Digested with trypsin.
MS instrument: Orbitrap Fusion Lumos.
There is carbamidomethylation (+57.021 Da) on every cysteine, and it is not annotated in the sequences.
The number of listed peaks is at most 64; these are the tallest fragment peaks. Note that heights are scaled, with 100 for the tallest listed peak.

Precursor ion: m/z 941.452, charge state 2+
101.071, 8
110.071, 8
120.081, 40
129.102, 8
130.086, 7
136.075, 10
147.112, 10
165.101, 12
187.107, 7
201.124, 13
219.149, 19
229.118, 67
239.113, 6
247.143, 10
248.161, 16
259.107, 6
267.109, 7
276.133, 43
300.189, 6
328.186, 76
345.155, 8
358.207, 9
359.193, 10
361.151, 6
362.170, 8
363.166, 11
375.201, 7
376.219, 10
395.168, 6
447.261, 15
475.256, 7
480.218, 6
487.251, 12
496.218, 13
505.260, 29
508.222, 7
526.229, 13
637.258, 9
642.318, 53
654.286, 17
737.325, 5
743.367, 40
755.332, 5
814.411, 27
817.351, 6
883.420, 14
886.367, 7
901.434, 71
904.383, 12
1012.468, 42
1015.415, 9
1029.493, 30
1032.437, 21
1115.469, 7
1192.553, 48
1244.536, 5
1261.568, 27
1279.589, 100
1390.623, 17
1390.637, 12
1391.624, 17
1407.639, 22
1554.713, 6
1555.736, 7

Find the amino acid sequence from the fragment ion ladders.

The precursor appears at m/z 941.452 with charge 2+; its neutral mass is 1880.889 Da.

y-ion ladder, read starting at the C-terminus, from H2O plus a proton (19.018):
y1 147.112: +128.094 = K
y2 248.161: +101.049 = T
y3 376.219: +128.058 = Q
y4 505.260: +129.041 = E
y5 642.318: +137.058 = H
y6 743.367: +101.049 = T
y7 814.411: +71.044 = A
y8 901.434: +87.023 = S
y9 1029.493: +128.059 = Q
y10 1192.553: +163.060 = Y
y11 1279.589: +87.036 = S
y12 1407.639: +128.050 = Q
y13 1554.713: +147.074 = F
Delta mass, final y ion to intact peptide (MH+): 327.18 = a gap of unknown composition

b series (read from the N-terminus; start 1.007, a proton):
b2 229.118: +228.111 = possibly D + L/I, or E + V, or M + P
b3 328.186: +99.068 = V
b4 475.256: +147.070 = F

Reading, N- to C-terminus: <228.111>VFQSYQSATHEQTK (unresolved stretches are given as masses).

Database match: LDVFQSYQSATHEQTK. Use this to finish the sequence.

228.111 Da is LD, whose residues add up to 228.111.
Its calculated mass is 1880.890 Da, and the precursor gives 1880.889.

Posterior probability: 99%
Fragment annotation: 1279.589 -> y11 | 328.186 -> b3 | 901.434 -> y8 | 229.118 -> b2 | 642.318 -> y5 | 1192.553 -> y10 | 276.133 -> int FQ | 1012.468 -> y9-NH3 | 743.367 -> y6 | 120.081 -> immonium F | 1029.493 -> y9 | 505.260 -> y4 | 814.411 -> y7 | 1261.568 -> y11-H2O | 1407.639 -> y12 | 219.149 -> int VF-CO | 1391.624 -> y12-NH3 13C | 1390.623 -> y12-NH3 | 248.161 -> y2 | 447.261 -> a4 | 883.420 -> y8-H2O | 526.229 -> int FQSY | 201.124 -> a2 | 487.251 -> y4-H2O | 363.166 -> int FQS | 359.193 -> y3-NH3 | 247.143 -> int VF | 376.219 -> y3 | 147.112 -> y1 | 136.075 -> immonium Y | 358.207 -> y3-H2O | 362.170 -> int DVF | 345.155 -> int FQS-H2O | 110.071 -> immonium H | 129.102 -> y1-H2O | 101.071 -> immonium Q | 475.256 -> b4 | 267.109 -> int HE | 375.201 -> int VFQ | 130.086 -> y1-NH3 | 395.168 -> int HEQ | 239.113 -> int TH | 1554.713 -> y13 | 300.189 -> a3